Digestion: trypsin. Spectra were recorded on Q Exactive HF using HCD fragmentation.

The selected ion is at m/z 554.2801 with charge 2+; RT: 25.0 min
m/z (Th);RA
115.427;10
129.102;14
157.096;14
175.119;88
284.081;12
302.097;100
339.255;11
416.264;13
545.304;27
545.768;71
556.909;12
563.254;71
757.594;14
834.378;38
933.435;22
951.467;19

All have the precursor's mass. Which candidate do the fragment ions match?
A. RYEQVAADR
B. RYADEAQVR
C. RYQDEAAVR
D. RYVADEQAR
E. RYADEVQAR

Answer: C (RYQDEAAVR). Count of matched b and y ions: 3 for A, 4 for B, 7 for C, 3 for D and 3 for E.

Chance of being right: 0.99
Explained peaks:
ion	m/z
y1	175.119
y4	416.264
y5	545.304
prec-NH3^2	545.768
b4	563.254
b7	834.378
b8	933.435
y8	951.467